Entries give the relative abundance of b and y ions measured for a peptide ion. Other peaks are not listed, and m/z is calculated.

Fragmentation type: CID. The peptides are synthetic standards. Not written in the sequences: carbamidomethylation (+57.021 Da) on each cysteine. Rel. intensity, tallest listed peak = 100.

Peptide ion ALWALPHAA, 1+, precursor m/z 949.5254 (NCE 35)
298.151	4	y3
395.204	78	y4
442.245	12	b4
508.288	7	y5
555.329	14	b5
579.325	6	y6
652.382	3	b6
765.404	10	y7
789.441	15	b7
860.478	100	b8
878.488	2	y8

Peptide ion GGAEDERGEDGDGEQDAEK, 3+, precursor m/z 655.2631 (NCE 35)
276.155	4	y2
315.130	10	b4
347.193	9	y3
358.154	1	b7(2+)
386.665	1	b8(2+)
388.675	3	y7(2+)
430.157	10	b5
446.188	6	y8(2+)
451.186	13	b9(2+)
462.219	15	y4
474.699	10	y9(2+)
508.699	30	b10(2+)
532.212	19	y10(2+)
537.210	12	b11(2+)
559.199	4	b6
590.278	35	y5
594.724	63	b12(2+)
596.734	4	y11(2+)
623.234	41	b13(2+)
625.244	9	y12(2+)
687.756	13	b14(2+)
703.295	10	y13(2+)
715.301	8	b7
719.321	13	y6
751.785	12	b15(2+)
767.816	33	y14(2+)
772.322	3	b8
776.342	53	y7
809.298	9	b16(2+)
825.330	100	y15(2+)
844.817	8	b17(2+)
889.851	64	y16(2+)
891.369	34	y8
901.365	20	b9
909.338	23	b18(2+)
925.370	15	y17(2+)
948.391	23	y9
1016.392	10	b10
1063.417	14	y10
1073.413	4	b11
1188.440	3	b12

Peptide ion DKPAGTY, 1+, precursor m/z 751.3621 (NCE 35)
283.129	1	y2
340.150	2	y3
412.219	3	b4
469.241	5	b5
508.240	100	y5
570.288	12	b6
636.335	20	y6

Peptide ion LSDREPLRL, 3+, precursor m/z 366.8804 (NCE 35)
201.123	6	b2
249.674	4	y4(2+)
301.151	5	b5(2+)
392.245	4	y6(2+)
401.287	2	y3
449.759	50	y7(2+)
484.270	6	b8(2+)
493.275	100	y8(2+)
498.340	33	y4
601.294	2	b5

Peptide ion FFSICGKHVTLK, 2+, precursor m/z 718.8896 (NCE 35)
260.197	8	y2
295.144	20	b2
361.245	27	y3
382.176	22	b3
391.748	1	y7(2+)
420.707	2	b7(2+)
460.313	14	y4
471.763	18	y8(2+)
489.237	5	b8(2+)
495.260	3	b4
528.305	18	y9(2+)
538.771	8	b9(2+)
571.821	100	y10(2+)
589.295	21	b10(2+)
597.372	50	y5
645.837	57	b11(2+)
655.291	16	b5
725.467	4	y6
782.488	57	y7
840.407	14	b7
942.519	92	y8
977.466	3	b8
1055.603	20	y9
1076.535	41	b9
1142.635	42	y10
1177.582	19	b10
1289.703	1	y11
1290.666	16	b11

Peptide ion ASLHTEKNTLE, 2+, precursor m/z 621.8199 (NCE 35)
261.145	8	y2
362.192	1	y3
409.219	16	b4
441.227	10	b8(2+)
476.235	6	y4
486.243	45	y8(2+)
491.751	15	b9(2+)
510.267	9	b5
542.785	14	y9(2+)
548.293	100	b10(2+)
586.301	19	y10(2+)
604.330	41	y5
639.310	14	b6
733.373	14	y6
767.405	10	b7
834.420	32	y7
881.448	9	b8
971.479	12	y8
982.495	14	b9
1095.579	6	b10

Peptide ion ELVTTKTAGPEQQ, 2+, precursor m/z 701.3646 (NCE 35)
243.134	9	b2
275.135	7	y2
342.202	10	b3
443.250	6	b4
480.243	3	y9(2+)
499.779	1	b10(2+)
501.230	51	y4
544.298	7	b5
558.252	100	y5
580.301	29	y11(2+)
628.330	3	b12(2+)
629.289	25	y6
636.843	2	y12(2+)
672.393	5	b6
730.337	37	y7
773.440	20	b7
844.477	72	b8
858.432	44	y8
901.499	48	b9
959.479	36	y9
998.552	2	b10
1060.527	71	y10
1127.594	16	b11
1159.595	14	y11
1255.653	18	b12

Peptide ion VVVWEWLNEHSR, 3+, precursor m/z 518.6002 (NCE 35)
199.144	7	b2
298.213	2	b3
471.233	2	y7(2+)
535.754	4	y8(2+)
628.794	16	y9(2+)
678.328	100	y10(2+)
727.862	4	y11(2+)

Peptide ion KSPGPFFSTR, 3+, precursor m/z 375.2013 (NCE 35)
175.119	14	y1
182.103	2	y3(2+)
185.608	2	b4(2+)
216.134	2	b2
234.134	9	b5(2+)
255.637	43	y4(2+)
276.167	6	y2
307.668	47	b6(2+)
313.187	1	b3
329.171	1	y5(2+)
363.199	100	y3
381.203	29	b7(2+)
406.208	2	y7(2+)
424.719	13	b8(2+)
454.735	7	y8(2+)
467.261	9	b5
475.243	3	b9(2+)
498.251	5	y9(2+)
510.267	54	y4
614.330	24	b6
657.336	6	y5
761.398	1	b7

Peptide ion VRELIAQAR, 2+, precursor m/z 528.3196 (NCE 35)
175.119	16	y1
246.156	5	y2
256.177	19	b2
341.716	2	b6(2+)
374.215	8	y3
385.219	14	b3
405.745	2	b7(2+)
441.264	2	b8(2+)
445.252	40	y4
478.785	12	y8(2+)
498.303	18	b4
558.336	33	y5
611.388	34	b5
671.420	41	y6
682.425	26	b6
800.462	100	y7
810.483	38	b7
881.520	38	b8

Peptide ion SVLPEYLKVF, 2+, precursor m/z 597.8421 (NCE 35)
187.108	10	b2
265.155	7	y2
300.192	25	b3
393.250	13	y3
448.250	74	y7(2+)
465.768	5	b8(2+)
504.792	72	y8(2+)
506.334	7	y4
515.303	7	b9(2+)
526.287	3	b5
554.326	1	y9(2+)
669.397	6	y5
689.350	4	b6
798.440	2	y6
802.435	13	b7
895.492	100	y7
930.529	15	b8
1008.576	13	y8
1029.598	23	b9

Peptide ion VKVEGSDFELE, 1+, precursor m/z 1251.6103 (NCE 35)
390.187	1	y3
456.282	3	b4
513.303	2	b5
600.335	5	b6
715.362	23	b7
796.336	4	y7
862.430	14	b8
925.379	7	y8
991.473	49	b9
1024.447	8	y9
1104.557	100	b10
1152.542	3	y10

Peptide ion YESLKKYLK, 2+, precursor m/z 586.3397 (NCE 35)
260.197	10	y2
293.113	35	b2
380.145	15	b3
423.260	25	y3
440.287	100	y7(2+)
456.745	10	b7(2+)
493.229	20	b4
504.808	30	y8(2+)
513.287	15	b8(2+)
551.355	45	y4
621.324	5	b5
679.450	35	y5
749.419	15	b6
792.534	20	y6
879.566	85	y7
912.483	20	b7
1008.609	10	y8
1025.567	70	b8

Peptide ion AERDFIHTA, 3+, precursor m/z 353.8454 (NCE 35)
179.098	2	b3(2+)
191.103	7	y2
201.087	14	b2
221.126	2	y4(2+)
236.611	31	b4(2+)
294.661	8	y5(2+)
310.145	29	b5(2+)
328.162	13	y3
357.188	2	b3
366.687	1	b6(2+)
430.225	74	y7(2+)
435.217	20	b7(2+)
441.246	27	y4
472.215	12	b4
485.741	94	b8(2+)
494.746	100	y8(2+)
588.314	10	y5
619.283	5	b5
732.367	2	b6